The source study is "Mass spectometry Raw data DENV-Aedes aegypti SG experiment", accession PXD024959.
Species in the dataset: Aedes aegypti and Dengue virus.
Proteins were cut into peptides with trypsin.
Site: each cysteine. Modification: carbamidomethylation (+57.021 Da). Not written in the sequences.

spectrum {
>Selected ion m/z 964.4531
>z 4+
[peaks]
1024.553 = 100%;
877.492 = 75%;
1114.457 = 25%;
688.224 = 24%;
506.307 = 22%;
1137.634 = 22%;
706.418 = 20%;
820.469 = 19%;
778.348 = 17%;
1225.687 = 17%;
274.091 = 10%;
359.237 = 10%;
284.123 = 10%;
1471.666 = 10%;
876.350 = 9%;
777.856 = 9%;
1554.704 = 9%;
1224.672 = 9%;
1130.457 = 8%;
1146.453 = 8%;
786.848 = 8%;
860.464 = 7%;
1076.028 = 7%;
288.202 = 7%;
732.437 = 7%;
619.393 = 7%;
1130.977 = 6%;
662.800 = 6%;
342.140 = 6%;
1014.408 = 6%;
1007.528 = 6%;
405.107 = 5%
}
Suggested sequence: DFDHFVDHTPLFTPADCEDVGTNSLFGNSLFALR (fairly high)
Theoretical neutral mass: 3853.7682 Da; Error: +3.9 ppm; Intensity explained: 83%; Residues whose order the peaks leave open: D1-D7, H8-T9, P10-L11, P14-D19, V20-N23, L33-R34
What each peak is: 288.202 (y2) | 359.237 (y3) | 506.307 (y4) | 619.393 (y5) | 706.418 (y6) | 820.469 (y7) | 877.492 (y8) | 1024.553 (y9) | 1137.634 (y10) | 1224.672 (y11) | 876.350 (b7) | 1114.457 (b9) | 662.800 (b11²⁺) | 1471.666 (b12) | 786.848 (b13²⁺) | 1130.457 (b19²⁺) | 860.464 (y8-NH3) | 1007.528 (y9-NH3) | 1554.704 (b13-H2O) | 777.856 (b13-H2O²⁺) | 284.123 (PAD internal) | 405.107 (DCE internal) | 688.224 (PADCED internal)